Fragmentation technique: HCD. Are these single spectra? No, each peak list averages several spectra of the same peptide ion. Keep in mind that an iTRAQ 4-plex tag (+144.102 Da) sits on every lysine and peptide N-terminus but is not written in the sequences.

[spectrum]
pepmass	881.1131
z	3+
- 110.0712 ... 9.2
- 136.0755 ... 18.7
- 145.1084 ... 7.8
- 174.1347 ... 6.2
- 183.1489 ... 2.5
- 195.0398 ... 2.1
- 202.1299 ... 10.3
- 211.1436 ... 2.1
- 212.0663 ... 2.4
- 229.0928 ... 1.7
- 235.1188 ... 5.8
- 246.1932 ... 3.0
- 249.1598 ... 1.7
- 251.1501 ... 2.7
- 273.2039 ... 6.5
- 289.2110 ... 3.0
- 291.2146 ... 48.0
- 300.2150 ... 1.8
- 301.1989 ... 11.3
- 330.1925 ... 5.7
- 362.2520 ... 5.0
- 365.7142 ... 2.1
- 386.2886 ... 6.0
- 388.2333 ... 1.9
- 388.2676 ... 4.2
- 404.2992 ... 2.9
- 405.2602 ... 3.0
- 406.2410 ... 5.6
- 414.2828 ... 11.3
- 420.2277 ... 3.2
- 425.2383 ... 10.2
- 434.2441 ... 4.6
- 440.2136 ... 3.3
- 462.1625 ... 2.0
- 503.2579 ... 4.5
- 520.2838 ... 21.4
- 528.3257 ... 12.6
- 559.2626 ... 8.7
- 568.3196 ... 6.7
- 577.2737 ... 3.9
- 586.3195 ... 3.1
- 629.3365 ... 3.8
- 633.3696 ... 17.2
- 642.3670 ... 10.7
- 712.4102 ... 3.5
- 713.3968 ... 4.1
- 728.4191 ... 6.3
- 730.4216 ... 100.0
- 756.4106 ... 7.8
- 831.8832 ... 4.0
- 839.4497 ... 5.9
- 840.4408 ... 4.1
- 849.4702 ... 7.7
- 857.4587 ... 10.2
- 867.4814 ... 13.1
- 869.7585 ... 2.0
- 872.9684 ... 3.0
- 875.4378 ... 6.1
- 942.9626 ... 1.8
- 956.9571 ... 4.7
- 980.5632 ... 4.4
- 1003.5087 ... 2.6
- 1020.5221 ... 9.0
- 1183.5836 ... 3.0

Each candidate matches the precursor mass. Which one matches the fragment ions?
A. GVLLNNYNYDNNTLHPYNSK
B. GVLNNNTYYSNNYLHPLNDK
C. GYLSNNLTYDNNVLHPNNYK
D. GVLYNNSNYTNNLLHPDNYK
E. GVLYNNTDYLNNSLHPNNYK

B, GVLNNNTYYSNNYLHPLNDK. b and y ions matched: 4 for A, 19 for B, 3 for C, 7 for D and 5 for E.

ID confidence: confident
Assigned peaks: 291.2146 y1; 406.2410 y2; 520.2838 y3; 633.3696 y4; 730.4216 y5; 365.7142 y5++; 867.4814 y6; 434.2441 y6++; 980.5632 y7; 629.3365 y9++; 202.1299 b1; 301.1989 b2; 414.2828 b3; 528.3257 b4; 642.3670 b5; 756.4106 b6; 857.4587 b7; 1020.5221 b8; 1183.5836 b9; 388.2333 y2-H2O; 503.2579 y3-NH3; 712.4102 y5-H2O; 713.3968 y5-NH3; 849.4702 y6-H2O; 425.2383 y6-H2O++; 839.4497 b7-H2O; 174.1347 a1; 273.2039 a2; 386.2886 a3; 728.4191 a6; 875.4378 parent-NH3+++; 183.1489 internal PL-CO; 211.1436 internal PL; 229.0928 internal NN; 235.1188 internal HP; 251.1501 internal LH; 440.2136 internal PLND; 110.0712 immonium H; 136.0755 immonium Y; 145.1084 whole tag; 840.4408 b7-H2O iso1